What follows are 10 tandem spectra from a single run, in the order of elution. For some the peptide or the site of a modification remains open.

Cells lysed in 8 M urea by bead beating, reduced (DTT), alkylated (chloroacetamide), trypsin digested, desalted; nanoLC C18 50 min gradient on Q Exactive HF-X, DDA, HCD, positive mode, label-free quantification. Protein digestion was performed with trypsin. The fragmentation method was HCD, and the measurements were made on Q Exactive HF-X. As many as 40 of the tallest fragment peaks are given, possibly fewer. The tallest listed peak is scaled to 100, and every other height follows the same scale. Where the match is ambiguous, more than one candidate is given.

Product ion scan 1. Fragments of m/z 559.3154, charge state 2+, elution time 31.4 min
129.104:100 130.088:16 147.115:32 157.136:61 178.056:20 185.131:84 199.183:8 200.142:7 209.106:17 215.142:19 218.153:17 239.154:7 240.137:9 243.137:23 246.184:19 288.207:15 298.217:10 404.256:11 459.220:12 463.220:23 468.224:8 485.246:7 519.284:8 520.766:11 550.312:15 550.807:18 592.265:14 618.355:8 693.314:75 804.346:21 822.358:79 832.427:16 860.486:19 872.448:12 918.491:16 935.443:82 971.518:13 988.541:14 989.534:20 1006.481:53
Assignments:
147.115 y1
246.184 y2
918.491 y8
989.534 y9
200.142 b2
872.448 b8
971.518 b9
129.104 y1-H2O
130.088 y1-NH3
550.312 precursor-H2O++
550.807 precursor-NH3++
Shortlist: {"KASEDIVEVK": "90%"}
Elemental formula: C48H84N12O18; Backbone bonds with an ion: 4 of 9; Neutral mass: 1116.616 Da
Probably co-isolated: IAIETESNDK, 2+, precursor 560.29. Ions: b2 185.131, b3 298.217, y4 463.220, y5 592.265, y6 693.314, y7 822.358, y8 935.443, y9 1006.481

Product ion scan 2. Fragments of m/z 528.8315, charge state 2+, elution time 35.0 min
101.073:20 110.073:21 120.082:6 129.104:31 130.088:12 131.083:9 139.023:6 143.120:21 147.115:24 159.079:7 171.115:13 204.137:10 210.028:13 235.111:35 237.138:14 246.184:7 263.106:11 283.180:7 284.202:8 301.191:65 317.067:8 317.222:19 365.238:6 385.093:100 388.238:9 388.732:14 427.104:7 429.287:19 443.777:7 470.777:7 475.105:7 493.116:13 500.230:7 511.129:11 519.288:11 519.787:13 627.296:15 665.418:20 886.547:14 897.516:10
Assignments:
147.115 y1
886.547 y8
443.777 y8++
171.115 b2
129.104 y1-H2O
130.088 y1-NH3
143.120 a2
Shortlist: {"AVAALNELKK": "50%", "VAELKQIQK": "5%"}
The fragments do not clearly separate these candidates.
Neutral mass: 1055.648 Da

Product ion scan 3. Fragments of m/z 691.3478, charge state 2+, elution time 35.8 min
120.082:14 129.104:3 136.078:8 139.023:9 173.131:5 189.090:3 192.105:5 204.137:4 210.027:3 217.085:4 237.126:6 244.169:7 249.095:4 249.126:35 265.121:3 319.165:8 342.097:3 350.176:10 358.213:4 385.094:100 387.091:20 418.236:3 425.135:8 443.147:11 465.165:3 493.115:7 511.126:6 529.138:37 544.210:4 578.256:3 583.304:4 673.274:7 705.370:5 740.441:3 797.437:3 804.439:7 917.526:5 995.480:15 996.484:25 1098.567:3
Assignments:
244.169 y2
358.213 y3
705.370 y6
804.439 y7
917.526 y8
583.304 y10++
217.085 b2
578.256 b5
129.104 y1-H2O
740.441 y7-CH4SO
189.090 a2
Shortlist: {"TDTM[+15.9949]IVM[+15.9949]TVNPK": "90%"}
Elemental formula: C57H100N14O21S2; Backbone bonds with an ion: 6 of 11; Neutral mass: 1380.681 Da

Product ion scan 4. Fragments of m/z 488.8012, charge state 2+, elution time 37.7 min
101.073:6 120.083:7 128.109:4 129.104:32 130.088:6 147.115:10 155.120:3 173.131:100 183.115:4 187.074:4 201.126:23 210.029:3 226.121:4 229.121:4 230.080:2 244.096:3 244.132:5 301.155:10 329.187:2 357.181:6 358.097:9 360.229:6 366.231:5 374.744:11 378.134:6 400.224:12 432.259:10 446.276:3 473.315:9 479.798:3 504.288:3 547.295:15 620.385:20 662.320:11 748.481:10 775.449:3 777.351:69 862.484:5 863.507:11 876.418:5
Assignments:
147.115 y1
360.229 y4
473.315 y5
620.385 y6
748.481 y7
374.744 y7++
863.507 y8
432.259 y8++
229.121 b2
504.288 b4
129.104 y1-H2O
130.088 y1-NH3
366.231 y7-NH3++
244.132 b4-NH3++
329.187 b6-NH3++
201.126 a2
479.798 precursor-H2O++
120.083 imm F
Shortlist: {"LDKFLGGVK": "99%"}
Elemental formula: C46H77N11O12; Backbone bonds with an ion: 6 of 8; Neutral mass: 975.588 Da

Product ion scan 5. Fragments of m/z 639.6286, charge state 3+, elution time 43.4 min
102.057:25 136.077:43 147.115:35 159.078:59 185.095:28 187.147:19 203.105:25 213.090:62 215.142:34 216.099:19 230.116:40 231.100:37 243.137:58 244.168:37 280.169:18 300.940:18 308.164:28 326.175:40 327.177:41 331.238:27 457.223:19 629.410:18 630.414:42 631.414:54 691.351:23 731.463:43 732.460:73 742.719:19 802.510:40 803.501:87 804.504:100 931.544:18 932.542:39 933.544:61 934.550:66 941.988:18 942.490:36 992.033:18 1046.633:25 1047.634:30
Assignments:
147.115 y1
244.168 y2
691.351 y6
230.116 y4-NH3++
136.077 imm Y
Shortlist: {"DGDNPHLWYQSQTMPK": "60%"}
Neutral mass: 1915.864 Da

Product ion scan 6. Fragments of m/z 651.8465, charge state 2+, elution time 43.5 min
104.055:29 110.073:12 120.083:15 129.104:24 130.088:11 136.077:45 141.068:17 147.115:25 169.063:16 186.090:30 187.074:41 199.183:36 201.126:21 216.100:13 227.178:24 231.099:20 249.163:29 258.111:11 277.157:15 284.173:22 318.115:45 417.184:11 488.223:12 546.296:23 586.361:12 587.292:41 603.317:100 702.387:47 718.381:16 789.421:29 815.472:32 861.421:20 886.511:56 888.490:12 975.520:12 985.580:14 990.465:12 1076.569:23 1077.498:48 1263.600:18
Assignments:
147.115 y1
546.296 y6
603.317 y7
702.387 y8
815.472 y9
886.511 y10
985.580 y11
187.074 b2
318.115 b3
417.184 b4
488.223 b5
129.104 y1-H2O
130.088 y1-NH3
169.063 b2-H2O
104.055 imm M
Shortlist: {"GEMVALVGPTGSGK": "99%"}
Elemental formula: C55H95N15O19S; Backbone bonds with an ion: 8 of 13; Neutral mass: 1301.678 Da
Probably co-isolated: ANTEIYSVSEDSEFVHK, 3+, precursor 652.32. Ions: b2 186.090, y2 284.173, y7 861.421, y8 990.465, y9 1077.498, y11 1263.600

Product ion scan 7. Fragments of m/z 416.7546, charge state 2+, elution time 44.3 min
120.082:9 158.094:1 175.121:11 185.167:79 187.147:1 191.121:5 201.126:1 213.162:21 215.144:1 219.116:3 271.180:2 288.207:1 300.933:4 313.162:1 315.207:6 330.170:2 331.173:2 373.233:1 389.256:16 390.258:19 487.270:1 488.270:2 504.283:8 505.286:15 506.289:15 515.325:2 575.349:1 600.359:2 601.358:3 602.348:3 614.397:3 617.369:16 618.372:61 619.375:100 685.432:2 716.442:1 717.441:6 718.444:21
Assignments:
315.207 y3
515.325 y5
614.397 y6
685.432 y7
219.116 b2
201.126 y2-NH3
191.121 a2
120.082 imm F
Shortlist: {"FAVSLPAK": "90%"}
Elemental formula: C40H65N9O10; Backbone bonds with an ion: 4 of 7; Neutral mass: 831.495 Da

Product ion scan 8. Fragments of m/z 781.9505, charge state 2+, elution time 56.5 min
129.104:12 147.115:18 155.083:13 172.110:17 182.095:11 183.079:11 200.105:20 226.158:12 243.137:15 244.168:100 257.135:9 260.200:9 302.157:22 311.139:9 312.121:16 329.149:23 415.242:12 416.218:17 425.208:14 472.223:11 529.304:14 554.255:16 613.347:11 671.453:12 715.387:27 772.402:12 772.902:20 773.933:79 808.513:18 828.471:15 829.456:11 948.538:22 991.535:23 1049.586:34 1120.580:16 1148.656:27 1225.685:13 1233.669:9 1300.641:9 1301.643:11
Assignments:
948.538 y9
1049.586 y10
1148.656 y11
302.157 b3
415.242 b4
Shortlist: {"VAMIVTGGLQTVAFR": "90%"}
Elemental formula: C70H119N19O19S; Backbone bonds with an ion: 4 of 14; Neutral mass: 1561.886 Da
Probably co-isolated: QAELEYIWIGDPK, 2+, precursor 781.41. Ions: y1 147.115, b2 200.105, y2 244.168, b3 329.149, y4 416.218, y5 529.304, y6 715.387, y7 828.471, y8 991.535, y9 1120.580, y10 1233.669

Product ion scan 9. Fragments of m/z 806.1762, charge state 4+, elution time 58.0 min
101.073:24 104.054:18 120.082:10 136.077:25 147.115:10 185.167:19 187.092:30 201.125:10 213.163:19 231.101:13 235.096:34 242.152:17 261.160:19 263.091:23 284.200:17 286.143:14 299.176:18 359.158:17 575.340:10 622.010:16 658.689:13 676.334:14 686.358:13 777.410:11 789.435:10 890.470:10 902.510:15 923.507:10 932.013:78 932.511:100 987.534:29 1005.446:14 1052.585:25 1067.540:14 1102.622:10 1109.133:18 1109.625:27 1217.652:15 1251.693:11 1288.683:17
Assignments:
147.115 y1
261.160 y2
1288.683 y10
777.410 y12++
932.013 y15++
1052.585 y17++
1109.133 y18++
1251.693 y21++
263.091 b2
1005.446 b9
923.507 y15-NH3++
987.534 y16-NH3++
235.096 a2
185.167 int(LV-CO)
213.163 int(LV)
231.101 int(TE)
242.152 int(LQ)
284.200 int(GII)
286.143 int(DGI)
359.158 int(TEQ)
575.340 int(PLVHQ)
101.073 imm Q
104.054 imm M
120.082 imm F
136.077 imm Y
932.511 y15++ M+1
1109.625 y18++ M+1
Shortlist: {"MMTEQVDGIILQPLVHQPEHYQFLINK": "90%"}
Elemental formula: C146H229N37O41S2; Backbone bonds with an ion: 9 of 26; Protein: LacI family DNA-binding transcriptional regulator (KII88_07165, A0AB35G0D9); Protein positions: 115-141; Neutral mass: 3220.676 Da

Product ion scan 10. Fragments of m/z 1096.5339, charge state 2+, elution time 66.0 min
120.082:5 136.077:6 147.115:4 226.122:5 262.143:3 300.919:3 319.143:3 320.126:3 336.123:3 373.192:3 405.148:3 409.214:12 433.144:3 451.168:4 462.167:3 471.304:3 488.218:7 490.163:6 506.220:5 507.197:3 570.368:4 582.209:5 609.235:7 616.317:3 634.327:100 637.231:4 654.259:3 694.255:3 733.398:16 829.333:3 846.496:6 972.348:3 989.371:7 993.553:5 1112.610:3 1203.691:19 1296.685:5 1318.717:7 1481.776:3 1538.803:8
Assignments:
147.115 y1
262.143 y2
409.214 y3
634.327 y5
733.398 y6
993.553 y8
1203.691 y10
1318.717 y11
1481.776 y12
1538.803 y13
336.123 b3
654.259 b6
989.371 b9
616.317 y5-H2O
433.144 b4-NH3
490.163 b5-NH3
637.231 b6-NH3
694.255 b7-NH3
972.348 b9-NH3
226.122 int(PQ)
319.143 int(NGF)
373.192 int(PQF)
471.304 int(PLFL)
488.218 int(PQFD)
570.368 int(PLFLV)
120.082 imm F
136.077 imm Y
Shortlist: {"YGDNGFGYDPLFLVPQFDK": "99%"}
Elemental formula: C105H142N22O30; Backbone bonds with an ion: 11 of 18; Neutral mass: 2191.053 Da